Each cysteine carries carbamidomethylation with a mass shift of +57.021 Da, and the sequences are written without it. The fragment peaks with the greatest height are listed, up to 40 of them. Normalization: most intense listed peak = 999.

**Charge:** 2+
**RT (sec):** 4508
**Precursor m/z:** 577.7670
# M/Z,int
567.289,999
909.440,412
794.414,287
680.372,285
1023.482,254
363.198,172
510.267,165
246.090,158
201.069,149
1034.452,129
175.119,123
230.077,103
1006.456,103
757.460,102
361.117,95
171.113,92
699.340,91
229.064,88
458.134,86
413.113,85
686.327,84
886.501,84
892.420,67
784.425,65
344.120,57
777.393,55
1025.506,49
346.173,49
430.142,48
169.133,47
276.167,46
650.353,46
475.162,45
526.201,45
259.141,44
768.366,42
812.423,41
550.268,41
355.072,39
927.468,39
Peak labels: 175.119 y1 +R; 276.167 y2 +T; 363.198 y3 +S; 510.267 y4 +F; 567.289 y5 +G; 680.372 y6 +L; 794.414 y7 +N; 909.440 y8 +D; 1023.482 y9 +N; 246.090 b2 +MN; 361.117 b3 +D; 475.162 b4 +N; 259.141 y2-NH3; 346.173 y3-NH3; 777.393 y7-NH3; 892.420 y8-NH3; 1006.456 y9-NH3; 229.064 b2-NH3; 458.134 b4-NH3; 171.113 int LG; 230.077 int ND; 344.120 int NDN
Proposed sequence: MNDNLGFSTR, probability 99%
Modifications: none
Theoretical neutral mass: 1153.5186 Da
Bond coverage: 9 of 9
From protein: Cystathionine gamma-synthase (B9G79_00685, A0A1Z3ND33)

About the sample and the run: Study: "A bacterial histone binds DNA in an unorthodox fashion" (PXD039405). Sample details: organism: Bdellovibrio bacteriovorus; material: cells; extract: whole cell extract; method: Q Exactive, HCD, 120 min gradient. The proteins underwent trypsin digestion. Note that fragmentation was by HCD.